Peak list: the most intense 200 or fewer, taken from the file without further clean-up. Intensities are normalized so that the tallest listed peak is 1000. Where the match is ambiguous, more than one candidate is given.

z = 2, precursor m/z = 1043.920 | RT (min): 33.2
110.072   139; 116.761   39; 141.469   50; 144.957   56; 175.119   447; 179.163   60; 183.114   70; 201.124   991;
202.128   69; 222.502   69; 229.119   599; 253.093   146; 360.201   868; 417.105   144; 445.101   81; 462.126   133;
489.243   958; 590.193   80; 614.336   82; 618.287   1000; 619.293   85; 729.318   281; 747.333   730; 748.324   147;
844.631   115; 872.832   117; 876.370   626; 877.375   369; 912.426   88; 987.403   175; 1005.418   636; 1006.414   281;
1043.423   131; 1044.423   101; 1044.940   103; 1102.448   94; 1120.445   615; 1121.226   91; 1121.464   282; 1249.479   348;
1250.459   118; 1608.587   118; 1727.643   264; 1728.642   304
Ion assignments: immonium H = 110.07, y1 = 175.12, a2 = 201.12, a2 M+1 = 202.13, b2 = 229.12, HD internal = 253.09, y3 = 360.20, y4 = 489.24, y5 = 618.29, y5 M+1 = 619.29, y6-H2O = 729.32, y6 = 747.33, y7 = 876.37, y7 M+1 = 877.38, y8-H2O = 987.40, y8 = 1005.42, y8 M+1 = 1006.41, y9 = 1120.45, y10 = 1249.48, y13 = 1608.59, b14 = 1727.64, b14 M+1 = 1728.64
Putative peptide: DLIHDQ(+0.98)DEDEEEEEGQR
Probability: 95%
Mods: deamidation on Q6
Calculated monoisotopic mass: 2085.8247 Da
Bond coverage: 11 of 16
Neutral mass: 2085.825 Da

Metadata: Species of origin: Homo sapiens. The proteins underwent trypsin digestion. How were the ions fragmented? By HCD.